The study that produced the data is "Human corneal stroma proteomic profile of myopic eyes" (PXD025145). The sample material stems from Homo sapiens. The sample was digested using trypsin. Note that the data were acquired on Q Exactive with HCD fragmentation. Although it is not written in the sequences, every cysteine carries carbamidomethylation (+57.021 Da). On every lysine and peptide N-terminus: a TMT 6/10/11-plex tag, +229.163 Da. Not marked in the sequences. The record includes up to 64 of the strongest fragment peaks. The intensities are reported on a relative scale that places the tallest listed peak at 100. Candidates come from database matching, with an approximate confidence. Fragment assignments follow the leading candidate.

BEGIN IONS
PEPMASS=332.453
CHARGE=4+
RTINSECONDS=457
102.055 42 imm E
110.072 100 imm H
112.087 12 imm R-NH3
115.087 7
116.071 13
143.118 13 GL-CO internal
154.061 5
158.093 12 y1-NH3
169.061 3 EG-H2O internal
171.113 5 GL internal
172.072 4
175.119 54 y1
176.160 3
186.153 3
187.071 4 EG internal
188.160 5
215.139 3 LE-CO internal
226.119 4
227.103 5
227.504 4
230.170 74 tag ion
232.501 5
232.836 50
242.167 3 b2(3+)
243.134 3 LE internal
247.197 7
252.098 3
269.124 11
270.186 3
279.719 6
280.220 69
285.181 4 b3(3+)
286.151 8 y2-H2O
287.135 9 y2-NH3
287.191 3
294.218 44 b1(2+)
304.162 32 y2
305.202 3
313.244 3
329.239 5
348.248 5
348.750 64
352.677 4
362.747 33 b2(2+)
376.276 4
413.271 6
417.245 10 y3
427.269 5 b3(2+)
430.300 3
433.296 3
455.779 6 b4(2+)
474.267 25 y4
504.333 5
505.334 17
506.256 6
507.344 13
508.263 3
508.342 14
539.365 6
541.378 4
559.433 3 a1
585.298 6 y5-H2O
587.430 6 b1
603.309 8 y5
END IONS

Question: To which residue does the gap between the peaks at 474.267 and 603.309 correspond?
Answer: A difference of 129.042 is observed; it matches glutamate (E), residue mass 129.043.

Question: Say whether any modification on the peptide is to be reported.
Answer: No, none to report.

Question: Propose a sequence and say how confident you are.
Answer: KHEGLER, probability 99%

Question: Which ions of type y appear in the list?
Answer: y1, y2, y3, y4 and y5.